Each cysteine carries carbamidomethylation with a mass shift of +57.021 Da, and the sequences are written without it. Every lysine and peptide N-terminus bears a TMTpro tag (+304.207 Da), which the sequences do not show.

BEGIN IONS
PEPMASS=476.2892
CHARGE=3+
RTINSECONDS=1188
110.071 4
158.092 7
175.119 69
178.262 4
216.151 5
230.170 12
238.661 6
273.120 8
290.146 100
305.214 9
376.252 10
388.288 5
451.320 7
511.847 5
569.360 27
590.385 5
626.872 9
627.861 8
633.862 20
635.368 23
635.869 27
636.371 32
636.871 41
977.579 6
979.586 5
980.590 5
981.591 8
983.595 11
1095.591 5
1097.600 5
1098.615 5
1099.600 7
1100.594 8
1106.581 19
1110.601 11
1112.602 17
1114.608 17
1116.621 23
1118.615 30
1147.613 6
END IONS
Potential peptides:
1) ATLKDDR - 99%
Theoretical neutral mass: 1425.8437 Da; Explained intensity: 40%; Backbone bonds with an ion: 5 of 6; Protein: Myomesin 2 (Myom2, Q14BI5); Taxon: Mus musculus; Precursor neutral mass: 1425.846 Da
Fragment ions:
158.092,y(1)-NH3
175.119,y(1)
273.120,y(2)-NH3
290.146,y(2)
305.214,whole tag
376.252,b(1)
511.847,b(4)^2
569.360,b(5)^2
590.385,b(3)
626.872,b(6)^2

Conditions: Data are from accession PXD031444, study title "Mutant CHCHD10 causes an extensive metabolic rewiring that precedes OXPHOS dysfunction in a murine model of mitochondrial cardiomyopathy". Source species: Mus musculus. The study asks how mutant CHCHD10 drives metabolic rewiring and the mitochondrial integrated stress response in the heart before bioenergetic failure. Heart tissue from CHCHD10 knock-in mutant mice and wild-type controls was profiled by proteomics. Sample details: material: heart. Digestion enzyme: trypsin. MS2 spectra: HCD, acquired on Orbitrap Fusion Lumos.